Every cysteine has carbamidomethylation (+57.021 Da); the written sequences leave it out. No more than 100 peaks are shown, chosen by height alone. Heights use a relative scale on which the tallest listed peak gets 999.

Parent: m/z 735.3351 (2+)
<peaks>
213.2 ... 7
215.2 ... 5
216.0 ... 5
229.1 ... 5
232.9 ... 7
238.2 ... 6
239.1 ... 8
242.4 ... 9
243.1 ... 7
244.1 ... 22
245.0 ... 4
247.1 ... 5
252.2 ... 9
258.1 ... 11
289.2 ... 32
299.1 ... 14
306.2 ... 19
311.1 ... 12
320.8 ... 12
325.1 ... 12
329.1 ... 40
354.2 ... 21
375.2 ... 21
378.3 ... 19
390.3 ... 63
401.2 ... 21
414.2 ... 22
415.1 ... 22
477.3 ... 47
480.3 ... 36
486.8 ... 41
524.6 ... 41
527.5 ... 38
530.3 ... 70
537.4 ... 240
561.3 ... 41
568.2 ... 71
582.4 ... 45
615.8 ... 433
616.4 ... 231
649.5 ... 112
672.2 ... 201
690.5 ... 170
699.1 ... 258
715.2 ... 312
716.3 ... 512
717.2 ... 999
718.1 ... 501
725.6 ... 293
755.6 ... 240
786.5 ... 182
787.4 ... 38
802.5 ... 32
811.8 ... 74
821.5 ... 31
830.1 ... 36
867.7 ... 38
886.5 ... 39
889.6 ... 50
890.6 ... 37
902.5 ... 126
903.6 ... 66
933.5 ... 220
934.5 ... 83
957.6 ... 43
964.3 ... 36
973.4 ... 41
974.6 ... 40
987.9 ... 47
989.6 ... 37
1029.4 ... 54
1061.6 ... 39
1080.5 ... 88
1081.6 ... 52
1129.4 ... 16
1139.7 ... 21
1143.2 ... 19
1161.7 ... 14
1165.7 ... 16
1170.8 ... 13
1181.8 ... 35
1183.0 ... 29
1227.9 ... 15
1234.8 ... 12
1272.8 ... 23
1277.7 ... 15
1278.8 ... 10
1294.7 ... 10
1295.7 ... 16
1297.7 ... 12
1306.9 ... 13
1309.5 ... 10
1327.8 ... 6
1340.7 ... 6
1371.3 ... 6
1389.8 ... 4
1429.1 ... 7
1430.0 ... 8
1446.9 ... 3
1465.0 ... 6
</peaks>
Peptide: [-17.0265]-QQPCAFAFFTNR
Match confidence: firm, 99%
Other contenders: -
Modified residues: cyclisation to pyroglutamate on the N-terminus
Formula: C67H92N18O18S
Theoretical neutral mass: 1468.6558 Da
Precursor error: -0.1 ppm
Bond coverage: 7 of 11
Precursor neutral mass: 1468.656 Da
Order not shown by the fragments: Q1-Q2, P3-A5, N11-R12
What each peak is: y10++ at 615.8, b6 at 715.2, y6 at 755.6, y4 at 537.4, b8 at 933.5, b7 at 786.5, y7 at 902.5, b9 at 1080.5, b8 isotope at 934.5, b5 at 568.2, y7 isotope at 903.6, y3 at 390.3, b9 isotope at 1081.6, b7 isotope at 787.4, b4-NH3 at 480.3, b10 at 1181.8, y2 at 289.2, b10 isotope at 1183.0

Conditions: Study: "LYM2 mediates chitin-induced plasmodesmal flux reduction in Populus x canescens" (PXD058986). Taxon: Populus tremula x Populus alba. Sample details: strain: INRA 717-1B4; material: leaf; extract: chitin bead affinity pull-down, SDS-PAGE gel slice in-gel tryptic digest. Protease for the digest: trypsin. The peptides were measured on LTQ Orbitrap Velos. Expect fragment mass errors of up to 0.5 m/z.